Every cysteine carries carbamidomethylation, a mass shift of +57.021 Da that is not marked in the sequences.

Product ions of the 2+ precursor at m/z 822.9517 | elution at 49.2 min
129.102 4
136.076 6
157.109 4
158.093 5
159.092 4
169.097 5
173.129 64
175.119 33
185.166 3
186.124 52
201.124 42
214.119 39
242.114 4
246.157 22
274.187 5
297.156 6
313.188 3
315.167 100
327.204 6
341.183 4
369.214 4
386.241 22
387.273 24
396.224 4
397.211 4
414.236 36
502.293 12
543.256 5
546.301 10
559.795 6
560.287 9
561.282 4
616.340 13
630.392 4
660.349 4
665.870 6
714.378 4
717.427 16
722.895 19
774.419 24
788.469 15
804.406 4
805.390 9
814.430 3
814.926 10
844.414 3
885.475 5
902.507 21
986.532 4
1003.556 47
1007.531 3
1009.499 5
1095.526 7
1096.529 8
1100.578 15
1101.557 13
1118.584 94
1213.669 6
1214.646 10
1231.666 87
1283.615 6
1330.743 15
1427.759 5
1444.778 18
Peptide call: TVNVIDTNASKDIVR - high
Modified residues: none
Elemental formula: C69H121N21O25
Mass error: +2.8 ppm
Explained intensity: 82%
Source protein: pyruvate carboxylase (BN1205_032410, V4YQK1)
Position in protein: 1299-1313
Order not shown by the fragments: T1-V2, K11-D12
Matched peaks: 157.109 (y1-H2O+) | 158.093 (y1-NH3+) | 173.129 (a2+) | 175.119 (y1+) | 186.124 (int(VN-CO)) | 201.124 (b2+) | 214.119 (int(VN)) | 274.187 (y2+) | 297.156 (b3-H2O+) | 313.188 (int(VNV)) | 315.167 (b3+) | 327.204 (int(NVI)) | 386.241 (a4+) | 387.273 (y3+) | 396.224 (b4-H2O+) | 397.211 (b4-NH3+) | 414.236 (b4+) | 559.795 (y10++) | 616.340 (y11++) | 630.392 (y5+) | 665.870 (y12++) | 714.378 (y13-NH3++) | 717.427 (y6+) | 722.895 (y13++) | 788.469 (y7+) | 885.475 (y8-NH3+) | 902.507 (y8+) | 986.532 (y9-NH3+) | 1003.556 (y9+) | 1100.578 (y10-H2O+) | 1101.557 (y10-NH3+) | 1118.584 (y10+) | 1214.646 (y11-NH3+) | 1231.666 (y11+) | 1330.743 (y12+) | 1427.759 (y13-NH3+) | 1444.778 (y13+)

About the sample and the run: Taxonomy: Toxoplasma gondii RH. The study looks for proteins that interact with the Toxoplasma gondii guanylate cyclase (GC) complex using BioID proximity labeling. Tachyzoites expressing endogenously tagged GC-BirA-3HA and parental untagged tachyzoites were labeled with biotin, and biotinylated proteins were captured on streptavidin beads and identified by LC-MS/MS, with two biological replicates per line. Protease used: trypsin. Instrument for these spectra: Q Exactive.